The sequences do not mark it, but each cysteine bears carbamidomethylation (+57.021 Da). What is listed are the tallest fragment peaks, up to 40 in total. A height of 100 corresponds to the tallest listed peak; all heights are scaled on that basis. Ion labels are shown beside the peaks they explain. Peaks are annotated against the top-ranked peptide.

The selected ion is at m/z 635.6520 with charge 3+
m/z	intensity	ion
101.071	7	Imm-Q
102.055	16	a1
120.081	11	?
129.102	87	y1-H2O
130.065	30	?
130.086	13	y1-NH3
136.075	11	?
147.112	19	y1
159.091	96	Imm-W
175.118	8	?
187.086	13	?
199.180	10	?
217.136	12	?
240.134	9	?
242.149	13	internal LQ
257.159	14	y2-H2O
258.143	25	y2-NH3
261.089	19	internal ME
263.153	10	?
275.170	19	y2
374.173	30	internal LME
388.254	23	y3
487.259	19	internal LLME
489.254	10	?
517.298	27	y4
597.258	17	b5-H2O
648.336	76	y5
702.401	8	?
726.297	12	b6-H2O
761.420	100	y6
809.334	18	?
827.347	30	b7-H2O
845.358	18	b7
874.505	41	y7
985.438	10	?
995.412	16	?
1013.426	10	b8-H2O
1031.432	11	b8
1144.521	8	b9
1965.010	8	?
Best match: ENDKQETWLLMELQK
Certainty: 99%
Modifications: none
Calculated monoisotopic mass: 1903.9350 Da
Matched intensity: 80%
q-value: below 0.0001
Protein's organism: Mus musculus

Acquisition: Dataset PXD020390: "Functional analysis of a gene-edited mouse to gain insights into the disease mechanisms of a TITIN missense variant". The sample was taken from Mus musculus. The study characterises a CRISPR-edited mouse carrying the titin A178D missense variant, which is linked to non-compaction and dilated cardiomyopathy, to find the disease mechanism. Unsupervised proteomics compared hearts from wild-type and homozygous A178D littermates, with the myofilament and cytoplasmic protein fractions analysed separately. Heart proteins fractionated into myofilament and cytoplasmic fractions; digestion on S-Trap 96-well plates following the manufacturer's protocol; LC-MS/MS on a Q Exactive. Sample details: material: heart. The peptides come from proteins digested with trypsin. Recorded on Q Exactive.